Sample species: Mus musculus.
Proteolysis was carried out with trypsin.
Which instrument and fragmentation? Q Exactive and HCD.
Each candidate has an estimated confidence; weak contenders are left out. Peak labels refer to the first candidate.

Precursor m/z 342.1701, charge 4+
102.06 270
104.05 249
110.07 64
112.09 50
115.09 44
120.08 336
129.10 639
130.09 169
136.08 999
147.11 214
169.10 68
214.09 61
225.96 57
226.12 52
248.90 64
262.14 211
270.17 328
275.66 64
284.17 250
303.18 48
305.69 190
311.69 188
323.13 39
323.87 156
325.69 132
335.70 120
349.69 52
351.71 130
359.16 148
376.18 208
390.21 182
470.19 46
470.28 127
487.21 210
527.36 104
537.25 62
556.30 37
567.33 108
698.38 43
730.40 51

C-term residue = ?
Lysine, K.

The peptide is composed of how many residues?
Number of residues: 11.

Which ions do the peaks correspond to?
imm E 102.06
imm M 104.05
imm R-NH3 112.09
y1-H2O+ 129.10
y1-NH3+ 130.09
imm Y 136.08
y1+ 147.11
int(PA) 169.10
y2+ 262.14
b5-NH3++ 275.66
b5++ 284.17
b6++ 349.69
y3-NH3+ 359.16
y3+ 376.18
y4-H2O+ 487.21
b5+ 567.33
b6+ 698.38

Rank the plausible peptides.
1) RKNPAMYENDK: 0.98

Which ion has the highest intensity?
The ion imm Y gives the peak at m/z 136.08; it corresponds to the immonium ion of tyrosine.

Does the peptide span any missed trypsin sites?
2, located after R1 and K2.

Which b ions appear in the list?
b5 and b6.